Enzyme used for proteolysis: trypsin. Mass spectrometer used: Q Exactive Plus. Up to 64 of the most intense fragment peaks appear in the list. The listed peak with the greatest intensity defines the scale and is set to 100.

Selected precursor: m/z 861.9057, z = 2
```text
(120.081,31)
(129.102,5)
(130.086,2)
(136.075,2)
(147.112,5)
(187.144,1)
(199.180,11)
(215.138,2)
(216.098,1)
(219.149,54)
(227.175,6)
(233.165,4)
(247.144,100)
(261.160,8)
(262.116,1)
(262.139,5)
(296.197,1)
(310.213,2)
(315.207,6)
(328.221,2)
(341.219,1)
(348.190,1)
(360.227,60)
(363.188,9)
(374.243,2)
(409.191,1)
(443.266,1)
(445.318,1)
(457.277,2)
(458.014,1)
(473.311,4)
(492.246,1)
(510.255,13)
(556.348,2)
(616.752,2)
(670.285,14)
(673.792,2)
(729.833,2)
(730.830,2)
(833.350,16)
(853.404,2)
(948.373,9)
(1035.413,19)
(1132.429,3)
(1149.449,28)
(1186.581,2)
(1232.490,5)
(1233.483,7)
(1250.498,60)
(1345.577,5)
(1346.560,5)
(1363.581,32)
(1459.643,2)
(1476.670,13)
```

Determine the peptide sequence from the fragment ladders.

The precursor at m/z 861.9057, charge 2+, has a neutral mass of 1721.797 Da.

y ladder, read from the C-terminal end, beginning with water plus a proton (19.018):
y1 147.112: +128.094 = K
y2 262.139: +115.027 = D
y3 363.188: +101.049 = T
y4 510.255: +147.067 = F
y5 670.285: +160.030 = C(+57.02)
y6 833.350: +163.065 = Y
y7 948.373: +115.023 = D
y8 1035.413: +87.040 = S
y9 1149.449: +114.036 = N
y10 1250.498: +101.049 = T
y11 1363.581: +113.083 = L/I
y12 1476.670: +113.089 = L/I
Gap from the last y ion to MH+: 246.13 = a gap that fits F + V (order open)

b series, N-terminal residue first, counted from a proton (1.007):
b2 247.144: +246.137 = a gap that fits F + V (order open)
b3 360.227: +113.083 = L/I
b4 473.311: +113.084 = L/I

So far the sequence reads [246.137]LLTNSDYC(+57.02)FTDK, with masses in place of the unread parts. L = Leu or Ile.

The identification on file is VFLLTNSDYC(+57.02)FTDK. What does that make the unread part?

246.137 Da is VF, whose residues add up to 246.137.
The whole peptide comes to 1721.797 Da, against 1721.797 measured.

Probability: 0.99
Peak annotations:
120.081 imm(F)
129.102 y1-H2O
130.086 y1-NH3
136.075 imm(Y)
147.112 y1
187.144 int. LT-CO
199.180 int. LL-CO
215.138 int. LT
216.098 int. TN
219.149 a2
227.175 int. LL
233.165 int. FL-CO
247.144 b2
261.160 int. FL
262.139 y2
310.213 int. LLT-H2O
328.221 int. LLT
360.227 b3
363.188 y3
374.243 int. FLL
445.318 a4
473.311 b4
492.246 y4-H2O
510.255 y4
556.348 b5-H2O
616.752 y10-H2O^2
670.285 y5
729.833 y12-H2O^2
833.350 y6
948.373 y7
1035.413 y8
1132.429 y9-NH3
1149.449 y9
1232.490 y10-H2O
1233.483 y10-H2O M+1
1250.498 y10
1345.577 y11-H2O
1346.560 y11-NH3
1363.581 y11
1459.643 y12-NH3
1476.670 y12